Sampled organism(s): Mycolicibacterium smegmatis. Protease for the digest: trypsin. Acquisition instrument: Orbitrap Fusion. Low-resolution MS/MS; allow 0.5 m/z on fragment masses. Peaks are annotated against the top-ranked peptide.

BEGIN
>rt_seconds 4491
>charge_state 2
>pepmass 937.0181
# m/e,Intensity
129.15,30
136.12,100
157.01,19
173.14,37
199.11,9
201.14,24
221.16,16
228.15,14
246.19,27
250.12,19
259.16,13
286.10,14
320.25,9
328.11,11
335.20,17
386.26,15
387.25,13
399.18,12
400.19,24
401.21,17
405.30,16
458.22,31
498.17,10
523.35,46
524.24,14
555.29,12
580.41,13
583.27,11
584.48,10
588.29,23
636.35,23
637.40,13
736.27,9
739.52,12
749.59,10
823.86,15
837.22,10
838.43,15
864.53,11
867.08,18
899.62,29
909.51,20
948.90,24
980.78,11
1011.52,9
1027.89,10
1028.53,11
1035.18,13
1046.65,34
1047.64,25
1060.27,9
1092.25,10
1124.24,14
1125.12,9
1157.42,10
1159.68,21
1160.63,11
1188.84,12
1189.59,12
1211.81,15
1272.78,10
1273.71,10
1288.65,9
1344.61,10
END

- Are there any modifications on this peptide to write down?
  None to report.

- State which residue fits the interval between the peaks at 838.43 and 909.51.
  A difference of 71.08 is observed; it matches alanine (A), residue mass 71.04.

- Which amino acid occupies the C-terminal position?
  That is arginine (R).

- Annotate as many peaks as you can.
  - 246.19: y2
- 498.17: y4
- 555.29: y5
- 739.52: y7
- 838.43: y8
- 909.51: y9
- 1046.65: y10
- 1159.68: y11
- 580.41: y11²⁺
- 1272.78: y12
- 837.22: y16²⁺
- 201.14: b2
- 228.15: y2-H2O
- 1028.53: y10-H2O
- 583.27: b6-H2O
- 173.14: a2
- 1047.64: y10 isotope
- 1160.63: y11 isotope
- 1273.71: y12 isotope

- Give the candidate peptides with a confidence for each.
  TVLDTALLHAVIAGHDAR (prob. 99%)

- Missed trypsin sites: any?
  Count: 0.